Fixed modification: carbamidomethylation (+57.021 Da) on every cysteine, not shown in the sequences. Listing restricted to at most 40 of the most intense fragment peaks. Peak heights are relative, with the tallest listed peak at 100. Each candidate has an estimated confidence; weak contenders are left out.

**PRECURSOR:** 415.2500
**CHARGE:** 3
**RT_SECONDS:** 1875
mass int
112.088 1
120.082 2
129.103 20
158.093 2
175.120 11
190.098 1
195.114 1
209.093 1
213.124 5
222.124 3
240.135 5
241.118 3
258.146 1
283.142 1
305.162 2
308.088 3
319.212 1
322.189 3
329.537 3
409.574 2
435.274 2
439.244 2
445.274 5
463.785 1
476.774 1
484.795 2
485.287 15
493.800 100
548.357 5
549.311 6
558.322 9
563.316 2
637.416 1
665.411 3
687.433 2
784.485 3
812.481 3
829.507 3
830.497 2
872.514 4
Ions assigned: 175.120 = y1 +R, 322.189 = y2 +F, 435.274 = y3 +L, 548.357 = y4 +L, 445.274 = y7²⁺ +GQR, 493.800 = y8²⁺ +P, 329.537 = y8³⁺, 558.322 = y9²⁺ +E, 258.146 = b2 +KE, 158.093 = y1-NH3, 305.162 = y2-NH3, 687.433 = y5-NH3, 872.514 = y7-NH3, 485.287 = y8-NH3²⁺, 549.311 = y9-H2O²⁺, 240.135 = b2-H2O, 241.118 = b2-NH3, 409.574 = p-NH3³⁺, 283.142 = internal-PGQ, 439.244 = internal-PGQR, 665.411 = internal-PGQRLL, 112.088 = imm R-NH3, 120.082 = imm F
Putative peptide: KEPGQRLLFR
Est. probability: 99%
Error: +6.8 ppm
Share of listed intensity explained: 78%
Protein: Transcription factor ETV6 (ETV6, P41212)
Location: 409-418

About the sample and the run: The sample under study is from Homo sapiens. Enzymatic digestion was performed using trypsin. The spectra were recorded with HCD fragmentation.